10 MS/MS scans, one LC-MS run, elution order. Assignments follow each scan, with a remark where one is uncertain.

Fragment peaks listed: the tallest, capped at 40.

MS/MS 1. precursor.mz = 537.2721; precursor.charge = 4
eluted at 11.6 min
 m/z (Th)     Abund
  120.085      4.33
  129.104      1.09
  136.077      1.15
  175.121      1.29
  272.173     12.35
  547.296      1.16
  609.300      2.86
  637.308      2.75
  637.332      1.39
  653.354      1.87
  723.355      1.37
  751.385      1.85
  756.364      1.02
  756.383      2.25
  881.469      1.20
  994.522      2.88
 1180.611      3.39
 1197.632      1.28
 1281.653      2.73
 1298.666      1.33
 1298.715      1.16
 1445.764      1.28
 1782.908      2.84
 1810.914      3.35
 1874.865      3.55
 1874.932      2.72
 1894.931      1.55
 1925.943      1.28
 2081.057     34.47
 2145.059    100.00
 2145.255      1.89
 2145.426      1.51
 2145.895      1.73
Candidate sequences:
  SM(+15.99)RYFFTSVSRPGRGEPR, 50%
  SMRYFYTSVSRPGRGEPR, 40%
Assigned peaks for the first candidate: 175.121 (y1), 272.173 (y2), 1197.632 (y11), 1298.715 (y12), 1445.764 (y13), 1874.865 (b16), 653.354 (y6-H2O), 751.385 (y7-NH3), 994.522 (y9-NH3), 547.296 (y10-NH3(2+)), 1180.611 (y11-NH3), 1281.653 (y12-NH3), 1894.931 (y16-NH3), 637.308 (b5-CH4SO), 1810.914 (b16-CH4SO), 136.077 (Imm-Y)

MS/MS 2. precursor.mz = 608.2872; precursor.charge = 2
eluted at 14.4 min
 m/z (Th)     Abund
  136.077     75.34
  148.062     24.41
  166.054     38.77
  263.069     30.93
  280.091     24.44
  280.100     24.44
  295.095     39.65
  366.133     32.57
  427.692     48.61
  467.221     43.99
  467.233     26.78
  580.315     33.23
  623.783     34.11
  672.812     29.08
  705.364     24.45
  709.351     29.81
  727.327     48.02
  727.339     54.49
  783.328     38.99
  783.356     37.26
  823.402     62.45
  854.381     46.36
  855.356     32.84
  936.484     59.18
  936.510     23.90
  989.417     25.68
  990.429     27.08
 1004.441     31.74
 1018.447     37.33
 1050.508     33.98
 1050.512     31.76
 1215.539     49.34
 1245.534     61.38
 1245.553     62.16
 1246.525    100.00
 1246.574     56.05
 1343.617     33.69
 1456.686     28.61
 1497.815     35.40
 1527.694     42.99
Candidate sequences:
  SELHIENLNM(+15.99), 99%
Assigned peaks: 166.054 (y1), 280.100 (y2), 467.221 (b4), 580.315 (b5), 709.351 (b6), 823.402 (b7), 936.484 (b8), 1050.512 (b9), 263.069 (y2-NH3)

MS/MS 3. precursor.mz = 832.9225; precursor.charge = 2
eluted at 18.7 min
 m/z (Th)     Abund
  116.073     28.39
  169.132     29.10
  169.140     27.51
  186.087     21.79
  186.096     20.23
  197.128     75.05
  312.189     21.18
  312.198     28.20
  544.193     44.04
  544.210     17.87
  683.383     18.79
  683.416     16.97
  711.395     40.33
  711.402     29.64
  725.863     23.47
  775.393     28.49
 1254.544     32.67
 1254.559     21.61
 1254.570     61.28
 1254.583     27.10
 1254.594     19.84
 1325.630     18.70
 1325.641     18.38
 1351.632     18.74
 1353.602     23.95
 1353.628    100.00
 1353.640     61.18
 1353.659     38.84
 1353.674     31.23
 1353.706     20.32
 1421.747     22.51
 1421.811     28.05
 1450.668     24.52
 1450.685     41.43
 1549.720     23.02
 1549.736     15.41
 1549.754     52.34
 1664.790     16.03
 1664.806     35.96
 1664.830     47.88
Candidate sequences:
  GQLKFHPDTDDVPVP, 90%
Assigned peaks: 312.189 (y3), 186.087 (b2), 711.395 (b6), 1254.570 (b11), 1353.640 (b12), 1450.685 (b13), 725.863 (b13(2+)), 1549.754 (b14), 775.393 (b14(2+)), 197.128 (y2-H2O), 1325.641 (a12), 1664.830 (prec)

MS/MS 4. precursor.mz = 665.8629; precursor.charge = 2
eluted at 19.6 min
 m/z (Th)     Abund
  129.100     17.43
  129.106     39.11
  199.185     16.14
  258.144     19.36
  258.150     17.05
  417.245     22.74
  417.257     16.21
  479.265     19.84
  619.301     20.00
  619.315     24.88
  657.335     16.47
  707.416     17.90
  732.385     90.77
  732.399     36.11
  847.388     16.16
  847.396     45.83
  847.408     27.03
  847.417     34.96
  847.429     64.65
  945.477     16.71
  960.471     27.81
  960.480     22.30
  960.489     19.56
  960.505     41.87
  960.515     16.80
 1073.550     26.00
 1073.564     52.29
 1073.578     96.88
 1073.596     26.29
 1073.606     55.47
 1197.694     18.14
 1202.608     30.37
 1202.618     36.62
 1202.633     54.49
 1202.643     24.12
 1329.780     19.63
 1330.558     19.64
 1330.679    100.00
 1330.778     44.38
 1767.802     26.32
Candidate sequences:
  KELLDISDRLE, 99%
Assigned peaks: 417.245 (y3), 619.301 (y5), 732.385 (y6), 847.417 (y7), 960.505 (y8), 1073.578 (y9), 1202.633 (y10), 258.144 (b2)

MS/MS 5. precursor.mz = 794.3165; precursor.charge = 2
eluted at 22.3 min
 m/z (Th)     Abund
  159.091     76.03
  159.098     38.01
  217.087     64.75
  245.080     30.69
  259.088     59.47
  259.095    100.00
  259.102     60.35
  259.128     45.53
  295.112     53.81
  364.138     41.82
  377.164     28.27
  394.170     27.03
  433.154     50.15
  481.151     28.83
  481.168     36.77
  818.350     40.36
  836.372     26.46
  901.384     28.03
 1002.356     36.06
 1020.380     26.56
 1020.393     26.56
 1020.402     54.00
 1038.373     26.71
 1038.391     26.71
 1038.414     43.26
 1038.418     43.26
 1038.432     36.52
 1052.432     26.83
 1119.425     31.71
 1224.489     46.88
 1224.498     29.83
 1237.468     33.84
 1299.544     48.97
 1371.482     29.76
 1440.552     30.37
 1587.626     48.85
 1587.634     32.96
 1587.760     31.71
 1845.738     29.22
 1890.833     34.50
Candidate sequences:
  EDGKGYWSDWSEE, 90%
Assigned peaks: 364.138 (y3), 245.080 (b2), 836.372 (b7), 1038.418 (b9), 1224.498 (b10), 1440.552 (b12), 259.095 (y2-H2O), 818.350 (b7-H2O), 1020.402 (b9-H2O), 217.087 (a2), 1587.634 (prec), 159.091 (Imm-W)

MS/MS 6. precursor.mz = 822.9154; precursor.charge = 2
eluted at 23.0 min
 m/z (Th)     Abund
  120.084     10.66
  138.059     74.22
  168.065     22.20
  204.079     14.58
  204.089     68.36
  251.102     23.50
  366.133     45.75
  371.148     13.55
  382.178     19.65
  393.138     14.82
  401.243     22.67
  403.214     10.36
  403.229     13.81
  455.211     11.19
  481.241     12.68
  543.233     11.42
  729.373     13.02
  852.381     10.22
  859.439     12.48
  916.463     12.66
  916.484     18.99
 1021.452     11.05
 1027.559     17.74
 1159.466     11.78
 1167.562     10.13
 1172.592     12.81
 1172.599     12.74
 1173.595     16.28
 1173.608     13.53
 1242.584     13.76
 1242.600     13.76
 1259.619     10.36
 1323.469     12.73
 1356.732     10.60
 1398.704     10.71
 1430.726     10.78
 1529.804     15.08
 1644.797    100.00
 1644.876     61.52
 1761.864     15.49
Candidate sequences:
  DVTRAWGLEVDRVE, 90%
Assigned peaks: 403.229 (y3), 859.439 (y7), 916.463 (y8), 1173.595 (y10), 1430.726 (y12), 1529.804 (y13), 729.373 (b6), 1242.600 (b11), 1398.704 (b12)

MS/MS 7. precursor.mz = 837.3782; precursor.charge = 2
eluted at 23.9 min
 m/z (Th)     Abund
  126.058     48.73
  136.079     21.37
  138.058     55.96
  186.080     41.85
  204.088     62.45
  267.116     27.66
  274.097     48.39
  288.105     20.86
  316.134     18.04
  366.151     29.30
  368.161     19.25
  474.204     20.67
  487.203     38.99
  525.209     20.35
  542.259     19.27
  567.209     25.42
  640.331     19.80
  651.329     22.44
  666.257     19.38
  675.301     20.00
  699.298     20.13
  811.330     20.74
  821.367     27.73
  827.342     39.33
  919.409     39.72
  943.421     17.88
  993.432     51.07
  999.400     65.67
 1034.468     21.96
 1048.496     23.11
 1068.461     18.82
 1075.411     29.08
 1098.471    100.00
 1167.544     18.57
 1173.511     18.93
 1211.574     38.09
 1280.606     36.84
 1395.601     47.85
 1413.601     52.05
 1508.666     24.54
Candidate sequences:
  GMMIHEQGDVIDSIE, 90%
Assigned peaks: 699.298 (b6), 827.342 (b7), 999.400 (b9), 1098.471 (b10), 1211.574 (b11), 1413.601 (b13), 1395.601 (b13-H2O), 1508.666 (b14-H2O)

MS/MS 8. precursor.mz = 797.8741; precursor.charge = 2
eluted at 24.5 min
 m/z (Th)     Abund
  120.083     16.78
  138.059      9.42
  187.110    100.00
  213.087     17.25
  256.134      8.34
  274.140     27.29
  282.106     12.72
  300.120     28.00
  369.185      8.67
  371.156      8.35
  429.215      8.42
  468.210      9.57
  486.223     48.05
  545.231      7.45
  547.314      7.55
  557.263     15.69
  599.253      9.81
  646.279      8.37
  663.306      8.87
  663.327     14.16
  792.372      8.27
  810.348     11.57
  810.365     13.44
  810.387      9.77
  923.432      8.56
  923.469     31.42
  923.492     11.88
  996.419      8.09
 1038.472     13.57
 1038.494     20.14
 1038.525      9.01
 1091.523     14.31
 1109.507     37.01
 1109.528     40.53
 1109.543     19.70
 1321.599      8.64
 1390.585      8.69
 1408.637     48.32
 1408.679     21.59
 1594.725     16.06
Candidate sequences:
  DKGQSFFIDAPDSPA, 99%
Assigned peaks: 187.110 (y2), 274.140 (y3), 486.223 (y5), 557.263 (y6), 429.215 (b4), 663.306 (b6), 810.387 (b7), 923.469 (b8), 1038.494 (b9), 1109.528 (b10), 1321.599 (b12), 1408.637 (b13), 256.134 (y3-H2O), 371.156 (y4-H2O), 468.210 (y5-H2O), 646.279 (b6-NH3), 792.372 (b7-H2O), 1091.523 (b10-H2O), 213.087 (PD internal), 300.120 (PDS internal), 120.083 (Imm-F)

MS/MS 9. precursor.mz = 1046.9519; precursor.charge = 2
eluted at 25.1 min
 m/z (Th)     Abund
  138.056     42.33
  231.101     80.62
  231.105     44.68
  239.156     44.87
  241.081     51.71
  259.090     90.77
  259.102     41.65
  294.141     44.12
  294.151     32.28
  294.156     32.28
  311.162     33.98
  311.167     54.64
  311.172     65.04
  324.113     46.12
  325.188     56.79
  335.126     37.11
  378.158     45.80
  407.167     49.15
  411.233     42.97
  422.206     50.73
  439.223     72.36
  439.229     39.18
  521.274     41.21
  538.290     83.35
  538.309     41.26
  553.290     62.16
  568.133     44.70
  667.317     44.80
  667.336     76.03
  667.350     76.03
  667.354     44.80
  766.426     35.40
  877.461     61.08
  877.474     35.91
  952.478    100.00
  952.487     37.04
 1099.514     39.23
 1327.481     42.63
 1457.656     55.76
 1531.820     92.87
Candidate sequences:
  NPVQVEVGEFDDGAEETEE, 90%
Assigned peaks: 378.158 (y3), 1327.481 (y12), 311.172 (b3), 439.229 (b4), 538.290 (b5), 667.336 (b6), 952.478 (b9), 1457.656 (b14), 259.090 (y2-H2O), 294.141 (b3-NH3), 422.206 (b4-NH3), 521.274 (b5-NH3), 411.233 (a4), 325.188 (PVQ internal)

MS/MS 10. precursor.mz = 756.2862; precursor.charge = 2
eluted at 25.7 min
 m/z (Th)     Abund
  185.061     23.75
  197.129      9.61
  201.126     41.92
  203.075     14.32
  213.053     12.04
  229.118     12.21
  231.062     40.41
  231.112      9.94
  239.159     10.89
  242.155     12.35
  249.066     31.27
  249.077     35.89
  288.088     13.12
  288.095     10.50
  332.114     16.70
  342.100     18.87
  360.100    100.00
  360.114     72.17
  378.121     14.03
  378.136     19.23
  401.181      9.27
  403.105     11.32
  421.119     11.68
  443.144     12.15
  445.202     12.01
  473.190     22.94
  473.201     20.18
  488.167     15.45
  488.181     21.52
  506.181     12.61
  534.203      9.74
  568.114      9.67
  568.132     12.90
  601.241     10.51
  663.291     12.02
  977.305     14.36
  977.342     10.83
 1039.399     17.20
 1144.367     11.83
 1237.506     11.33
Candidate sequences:
  DDEIQFDDIGDDD, 99%
Assigned peaks: 421.119 (y4), 534.203 (y5), 1039.399 (y9), 231.062 (b2), 360.100 (b3), 473.190 (b4), 601.241 (b5), 403.105 (y4-H2O), 213.053 (b2-H2O), 342.100 (b3-H2O), 332.114 (a3)

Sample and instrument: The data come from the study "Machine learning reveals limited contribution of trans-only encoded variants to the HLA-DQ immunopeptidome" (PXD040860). Sample species: Homo sapiens. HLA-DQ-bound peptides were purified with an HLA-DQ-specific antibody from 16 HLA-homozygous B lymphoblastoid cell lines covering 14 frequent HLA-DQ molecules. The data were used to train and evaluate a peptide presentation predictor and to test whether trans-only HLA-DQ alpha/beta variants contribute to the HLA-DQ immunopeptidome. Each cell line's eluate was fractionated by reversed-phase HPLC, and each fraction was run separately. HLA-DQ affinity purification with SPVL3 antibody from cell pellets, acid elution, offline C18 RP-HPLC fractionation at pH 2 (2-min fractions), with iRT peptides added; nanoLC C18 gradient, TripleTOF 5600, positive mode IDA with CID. Conditions of this sample: run type: fraction series; strain: IHW09084; material: HLA-homozygous B lymphoblastoid cells; medium: RPMI with 15% fetal bovine serum and sodium pyruvate; extract: HLA-DQ-bound peptides (SPVL3 antibody affinity eluate); fraction: RP-HPLC fraction 21. The analysis was done without digesting the sample with a protease. Instrument of acquisition: TripleTOF 5600.